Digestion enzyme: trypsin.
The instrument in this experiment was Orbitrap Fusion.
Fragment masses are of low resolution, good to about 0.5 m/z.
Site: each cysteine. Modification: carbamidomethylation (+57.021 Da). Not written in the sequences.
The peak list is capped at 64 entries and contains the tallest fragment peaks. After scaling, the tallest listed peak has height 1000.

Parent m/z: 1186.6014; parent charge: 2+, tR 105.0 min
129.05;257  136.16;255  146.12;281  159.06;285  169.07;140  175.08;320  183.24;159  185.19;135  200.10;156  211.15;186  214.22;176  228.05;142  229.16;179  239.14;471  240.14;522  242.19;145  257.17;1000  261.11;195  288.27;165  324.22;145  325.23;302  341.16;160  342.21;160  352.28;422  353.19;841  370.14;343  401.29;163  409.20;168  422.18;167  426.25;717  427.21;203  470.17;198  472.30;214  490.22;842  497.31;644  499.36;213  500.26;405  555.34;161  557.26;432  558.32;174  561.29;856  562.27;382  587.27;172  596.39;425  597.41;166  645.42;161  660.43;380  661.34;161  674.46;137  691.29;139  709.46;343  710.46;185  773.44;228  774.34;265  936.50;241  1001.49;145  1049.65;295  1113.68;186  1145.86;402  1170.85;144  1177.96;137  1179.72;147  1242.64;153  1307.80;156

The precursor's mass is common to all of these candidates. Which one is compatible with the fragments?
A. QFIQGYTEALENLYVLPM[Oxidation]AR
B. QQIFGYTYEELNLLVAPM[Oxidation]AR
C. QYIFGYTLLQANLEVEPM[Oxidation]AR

B, which is QQIFGYTYEELNLLVAPM[Oxidation]AR. Count the b and y ions that match: 2 for A, 11 for B and 3 for C.

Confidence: 99%
Ion assignments: 136.16 -> Y immonium, 175.08 -> y1, 228.05 -> y2-H2O, 229.16 -> a2 or y2-NH3, 239.14 -> b2-H2O, 240.14 -> b2-NH3, 257.17 -> b2, 342.21 -> a3, 352.28 -> b3-H2O, 353.19 -> b3-NH3, 370.14 -> b3, 472.30 -> y4-H2O, 490.22 -> y4, 499.36 -> b4-H2O, 500.26 -> b4-NH3, 557.26 -> b5-NH3 or y10^2, 561.29 -> y5, 562.27 -> y5+i, 660.43 -> y6, 661.34 -> y6+i, 773.44 -> y7, 1001.49 -> b8, 1049.65 -> y18-H2O^2, 1113.68 -> y10, 1242.64 -> y11